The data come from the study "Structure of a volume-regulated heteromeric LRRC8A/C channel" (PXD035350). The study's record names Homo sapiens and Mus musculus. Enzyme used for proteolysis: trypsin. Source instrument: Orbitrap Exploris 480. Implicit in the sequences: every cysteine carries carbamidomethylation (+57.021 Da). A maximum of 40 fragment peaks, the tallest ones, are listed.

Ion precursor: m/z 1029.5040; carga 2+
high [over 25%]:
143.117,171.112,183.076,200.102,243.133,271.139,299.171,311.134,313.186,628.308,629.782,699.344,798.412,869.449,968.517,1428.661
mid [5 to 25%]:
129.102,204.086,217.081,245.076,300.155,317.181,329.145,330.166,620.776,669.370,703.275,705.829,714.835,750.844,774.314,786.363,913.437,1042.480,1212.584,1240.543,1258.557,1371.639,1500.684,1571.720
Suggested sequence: VAPSKWEAVDESELEAQAV
Confidence in the match: very likely
Formula: C90H140N22O33
Calculated monoisotopic mass: 2056.9953 Da
Precursor mass error: -0.9 ppm
Matched intensity: 56%
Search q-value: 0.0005
Neutral mass: 2056.993 Da
Peptide ends: one end was not made by the enzyme
Order not shown by the fragments: V1-A2, P3-W6, D10-E11, S12-E13, L14-A16, Q17-V19
Matched peaks: a2 (143.117), b2 (171.112), int. AQA (271.139), y3-18 (299.171), y3-17 (300.155), int. EAQ-18 (311.134), int. PSK (313.186), y3 (317.181), int. EAQ (329.145), int. SEL (330.166), int. PSKWE (628.308), b6 (669.370), int. PSKWEA (699.344), b13-18^2 (705.829), b13^2 (714.835), b7 (798.412), b8 (869.449), b9 (968.517), b11 (1212.584), b13 (1428.661)